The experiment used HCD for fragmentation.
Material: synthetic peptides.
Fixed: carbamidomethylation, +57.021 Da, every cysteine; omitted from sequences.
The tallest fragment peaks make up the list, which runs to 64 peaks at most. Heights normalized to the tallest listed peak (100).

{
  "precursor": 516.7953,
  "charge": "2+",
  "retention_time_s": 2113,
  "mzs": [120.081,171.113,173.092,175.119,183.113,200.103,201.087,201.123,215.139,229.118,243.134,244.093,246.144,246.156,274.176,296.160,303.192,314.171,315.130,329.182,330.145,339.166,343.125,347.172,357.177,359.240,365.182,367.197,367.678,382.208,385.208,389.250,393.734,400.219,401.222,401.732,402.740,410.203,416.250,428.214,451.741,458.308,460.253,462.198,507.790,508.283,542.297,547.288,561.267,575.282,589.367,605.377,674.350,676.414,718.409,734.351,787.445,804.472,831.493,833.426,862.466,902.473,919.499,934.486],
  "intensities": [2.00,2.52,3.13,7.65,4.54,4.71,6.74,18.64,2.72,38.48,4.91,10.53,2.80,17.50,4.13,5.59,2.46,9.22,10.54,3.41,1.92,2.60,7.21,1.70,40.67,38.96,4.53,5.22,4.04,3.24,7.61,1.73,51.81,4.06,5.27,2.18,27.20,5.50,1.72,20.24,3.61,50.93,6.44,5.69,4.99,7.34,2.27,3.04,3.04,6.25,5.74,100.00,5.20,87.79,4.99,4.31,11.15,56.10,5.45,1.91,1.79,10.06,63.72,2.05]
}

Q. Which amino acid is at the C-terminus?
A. The residue is arginine (R).

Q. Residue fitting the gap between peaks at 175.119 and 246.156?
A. For a gap of 71.037, the match is alanine (A), with residue mass 71.037.

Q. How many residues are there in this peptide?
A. 9 residues in total.

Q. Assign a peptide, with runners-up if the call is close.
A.
* IDQAFVLAR (confidence 99%)

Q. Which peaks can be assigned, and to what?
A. 120.081 = imm. F; 175.119 = y1; 200.103 = internal QA; 201.123 = a2; 229.118 = b2; 244.093 = internal DQ; 246.156 = y2; 303.192 = y5 2+; 315.130 = internal DQA; 329.182 = a3; 339.166 = b3-H2O; 347.172 = internal QAF; 357.177 = b3; 359.240 = y3; 400.219 = a4; 402.740 = y7 2+; 410.203 = b4-H2O; 428.214 = b4; 451.741 = y8-NH3 2+; 458.308 = y4; 460.253 = y8 2+; 462.198 = internal DQAF; 507.790 = prec-H2O 2+; 508.283 = prec-NH3 2+; 547.288 = a5; 575.282 = b5; 605.377 = y5; 674.350 = b6; 676.414 = y6; 804.472 = y7; 902.473 = y8-NH3; 919.499 = y8

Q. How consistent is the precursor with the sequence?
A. The theoretical value, m/z 516.7955, yields a relative error of -0.3 ppm.